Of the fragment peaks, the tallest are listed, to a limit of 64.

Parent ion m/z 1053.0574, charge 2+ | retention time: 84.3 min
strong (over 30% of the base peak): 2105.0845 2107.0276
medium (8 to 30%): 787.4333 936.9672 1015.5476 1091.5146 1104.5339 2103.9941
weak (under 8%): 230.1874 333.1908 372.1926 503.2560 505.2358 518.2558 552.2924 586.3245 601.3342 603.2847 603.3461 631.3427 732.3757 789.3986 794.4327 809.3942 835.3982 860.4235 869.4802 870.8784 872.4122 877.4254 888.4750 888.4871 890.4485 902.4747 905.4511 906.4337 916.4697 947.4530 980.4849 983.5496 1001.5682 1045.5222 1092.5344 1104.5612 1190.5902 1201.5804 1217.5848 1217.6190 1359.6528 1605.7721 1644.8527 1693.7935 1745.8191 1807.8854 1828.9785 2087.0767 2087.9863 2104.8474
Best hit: EFLAGIGVTLPAM[Oxidation]ADANTLGK, highly likely, 90%
Mods: oxidation on M13 | Molecular formula: C93H153N23O30S | Precursor error: +6.1 ppm | Measured neutral mass: 2104.100 Da | Order not fixed by the main ion series: E1-F2, L3-A4, G7-V8, P11-M13, A14-D15, A16-K21
Matched peaks: 2105.0845 p; 1104.5339 y11; 787.4333 b8; 631.3427 b6; 983.5496 b10-18; 1644.8527 y17; 888.4871 b9; 518.2558 b5; 1001.5682 b10; 1828.9785 y19; 1217.6190 y12; 586.3245 y6-17; 603.3461 y6; 789.3986 y8; 372.1926 b3-18; 794.4327 y16(2+)

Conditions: Digestion enzyme: trypsin. Tandem mass spectra were obtained on timsTOF HT.